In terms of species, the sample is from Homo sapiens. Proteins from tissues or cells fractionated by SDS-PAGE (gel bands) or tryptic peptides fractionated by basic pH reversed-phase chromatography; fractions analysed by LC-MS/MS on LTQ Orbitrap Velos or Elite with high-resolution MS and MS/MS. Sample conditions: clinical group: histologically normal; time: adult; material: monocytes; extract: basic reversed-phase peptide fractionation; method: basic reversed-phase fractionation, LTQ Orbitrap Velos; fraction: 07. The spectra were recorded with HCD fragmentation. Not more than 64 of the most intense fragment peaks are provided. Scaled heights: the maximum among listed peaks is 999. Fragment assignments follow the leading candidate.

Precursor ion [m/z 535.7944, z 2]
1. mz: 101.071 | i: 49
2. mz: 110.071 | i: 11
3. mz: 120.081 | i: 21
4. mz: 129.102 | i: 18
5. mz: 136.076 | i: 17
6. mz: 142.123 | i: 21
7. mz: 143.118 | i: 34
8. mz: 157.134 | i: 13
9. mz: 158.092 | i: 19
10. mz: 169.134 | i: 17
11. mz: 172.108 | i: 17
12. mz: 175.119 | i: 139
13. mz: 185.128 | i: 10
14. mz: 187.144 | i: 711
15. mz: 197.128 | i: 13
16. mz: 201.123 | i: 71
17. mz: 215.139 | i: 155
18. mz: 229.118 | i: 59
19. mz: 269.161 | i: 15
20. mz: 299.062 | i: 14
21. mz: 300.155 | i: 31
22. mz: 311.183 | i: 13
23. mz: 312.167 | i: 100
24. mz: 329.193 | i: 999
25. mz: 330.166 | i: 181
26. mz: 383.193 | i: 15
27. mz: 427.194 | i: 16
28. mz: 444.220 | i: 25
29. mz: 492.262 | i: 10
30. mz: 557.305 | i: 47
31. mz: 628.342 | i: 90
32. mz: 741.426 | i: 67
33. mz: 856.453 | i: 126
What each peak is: 157.13 int LA-CO | 158.09 y(1)-NH3 | 175.12 y(1) | 185.13 int LA | 187.14 a(2) | 197.13 b(2)-H2O | 201.12 int LD-CO | 215.14 b(2) | 229.12 int LD | 300.16 int DLA | 311.18 y(3)-H2O | 312.17 y(3)-NH3 | 329.19 y(3) | 330.17 b(3) | 383.19 int LDPG | 427.19 y(4)-NH3 | 444.22 y(4) | 557.31 y(5) | 628.34 y(6) | 741.43 y(7) | 856.45 y(8)
Candidates, best first:
  TLDLALDPGR	near certain
PTMs: none
Mass error: -2.4 ppm
Bond coverage: 7 of 9
Protein's organism: Homo sapiens
Order not shown by the fragments: T1-L2, P8-G9